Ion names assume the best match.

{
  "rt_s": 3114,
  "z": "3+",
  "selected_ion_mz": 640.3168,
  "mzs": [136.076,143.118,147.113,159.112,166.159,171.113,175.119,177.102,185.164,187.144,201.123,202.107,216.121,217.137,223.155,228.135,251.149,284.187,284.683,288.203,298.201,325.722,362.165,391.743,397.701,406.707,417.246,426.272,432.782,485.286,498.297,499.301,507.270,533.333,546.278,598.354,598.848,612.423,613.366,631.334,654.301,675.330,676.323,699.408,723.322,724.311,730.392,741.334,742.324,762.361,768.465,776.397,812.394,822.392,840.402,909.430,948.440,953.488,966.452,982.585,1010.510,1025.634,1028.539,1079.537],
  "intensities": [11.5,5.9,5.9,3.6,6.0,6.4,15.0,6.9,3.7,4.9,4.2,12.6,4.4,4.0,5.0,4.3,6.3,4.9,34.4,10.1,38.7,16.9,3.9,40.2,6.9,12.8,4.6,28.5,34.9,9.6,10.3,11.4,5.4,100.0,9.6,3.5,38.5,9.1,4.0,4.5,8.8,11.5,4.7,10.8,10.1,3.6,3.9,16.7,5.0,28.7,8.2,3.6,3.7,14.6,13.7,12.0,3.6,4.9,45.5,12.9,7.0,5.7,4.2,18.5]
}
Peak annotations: 175.12 y1; 288.20 y2; 417.25 y3; 675.33 y5; 762.36 y6; 909.43 y7; 966.45 y8; 1079.54 y9; 171.11 b2; 507.27 b5; 654.30 b6; 741.33 b7; 840.40 b8; 953.49 b9; 1010.51 b10; 948.44 y8-H2O; 723.32 b7-H2O; 724.31 b7-NH3; 362.17 b7-H2O++; 822.39 b8-H2O; 143.12 a2
Best match: AVQHAM(ox)SVIGFSEEEIR
How sure: firm
Modifications: oxidation on M6 | Formula: C82H131N23O28S | Calculated mass: 1917.9255 Da | Intensity explained: 31% | Bonds covered: 12 of 16 | Species: Mus musculus | Order not shown by the fragments: A1-V2, Q3-A5

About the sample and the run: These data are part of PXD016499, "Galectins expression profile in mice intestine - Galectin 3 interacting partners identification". This one is from Mus musculus. Digestion: trypsin. Fragmented by HCD.